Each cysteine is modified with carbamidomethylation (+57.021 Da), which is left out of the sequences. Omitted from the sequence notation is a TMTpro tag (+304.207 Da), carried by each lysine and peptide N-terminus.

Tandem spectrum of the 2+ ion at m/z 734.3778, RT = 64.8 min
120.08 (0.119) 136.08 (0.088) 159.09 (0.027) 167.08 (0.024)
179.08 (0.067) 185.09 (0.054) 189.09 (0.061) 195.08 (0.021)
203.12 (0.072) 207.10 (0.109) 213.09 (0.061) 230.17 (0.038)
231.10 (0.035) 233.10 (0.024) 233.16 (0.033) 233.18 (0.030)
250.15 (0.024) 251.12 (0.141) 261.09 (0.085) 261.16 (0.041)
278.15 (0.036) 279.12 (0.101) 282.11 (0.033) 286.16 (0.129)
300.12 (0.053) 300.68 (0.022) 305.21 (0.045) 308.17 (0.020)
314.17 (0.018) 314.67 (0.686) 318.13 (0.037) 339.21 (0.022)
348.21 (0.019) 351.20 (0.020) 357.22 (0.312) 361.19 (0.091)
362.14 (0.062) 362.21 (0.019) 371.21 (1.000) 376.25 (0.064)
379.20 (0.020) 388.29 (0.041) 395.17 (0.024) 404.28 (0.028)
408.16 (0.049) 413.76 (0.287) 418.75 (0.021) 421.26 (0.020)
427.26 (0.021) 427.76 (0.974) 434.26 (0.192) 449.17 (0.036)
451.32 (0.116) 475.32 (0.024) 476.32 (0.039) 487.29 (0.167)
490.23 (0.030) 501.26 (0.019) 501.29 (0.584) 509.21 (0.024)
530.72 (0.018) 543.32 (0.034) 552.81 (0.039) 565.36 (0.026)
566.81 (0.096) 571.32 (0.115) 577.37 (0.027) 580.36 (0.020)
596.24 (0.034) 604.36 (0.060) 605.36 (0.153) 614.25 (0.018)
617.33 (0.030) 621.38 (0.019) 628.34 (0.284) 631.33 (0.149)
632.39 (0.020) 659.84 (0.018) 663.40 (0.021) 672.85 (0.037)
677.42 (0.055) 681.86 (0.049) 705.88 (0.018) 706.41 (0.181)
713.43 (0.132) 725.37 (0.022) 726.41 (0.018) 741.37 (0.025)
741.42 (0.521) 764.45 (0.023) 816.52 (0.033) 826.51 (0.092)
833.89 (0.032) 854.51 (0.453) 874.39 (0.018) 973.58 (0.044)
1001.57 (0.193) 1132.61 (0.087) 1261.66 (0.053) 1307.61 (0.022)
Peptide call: EHGLIFMETS, probability 99%
Modified residues: only the fixed ones | Calculated mass: 1466.7400 Da | Precursor mass error: +0.7 ppm | Precursor neutral mass: 1466.741 Da | Cleavage: one end was not made by the enzyme | Order not shown by the fragments: none
Annotated peaks:
  207.10 y(2) +TS
  614.25 y(5) +FME
  434.26 b(1) +E
  571.32 b(2) +H
  628.34 b(3) +G
  741.42 b(4) +L
  854.51 b(5) +I
  427.76 b(5)++
  1001.57 b(6) +F
  501.29 b(6)++
  1132.61 b(7) +M
  566.81 b(7)++
  1261.66 b(8) +E
  631.33 b(8)++
  681.86 b(9)++ +T
  189.09 y(2)-H2O
  318.13 y(3)-H2O
  449.17 y(4)-H2O
  596.24 y(5)-H2O
  418.75 b(5)-H2O++
  672.85 b(9)-H2O++
  543.32 a(2)
  713.43 a(4)
  826.51 a(5)
  973.58 a(6)
  725.37 precursor-H2O++
  213.09 ET-H2O internal
  231.10 ET internal
  233.10 ME-CO internal
  233.16 IF-CO internal
  251.12 FM-CO internal
  261.09 ME internal
  261.16 IF internal
  279.12 FM internal
  308.17 HGL internal
  362.14 MET internal
  408.16 FME internal
  421.26 HGLI internal
  509.21 FMET internal
  120.08 F immonium
  305.21 whole tag

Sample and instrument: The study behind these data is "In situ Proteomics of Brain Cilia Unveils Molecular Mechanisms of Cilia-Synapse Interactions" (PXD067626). The sample material stems from Mus musculus. The sample: extract: streptavidin-enriched biotinylated proteins; fraction: fraction 5. Peptides were generated by digestion with trypsin. The fragments were produced by HCD.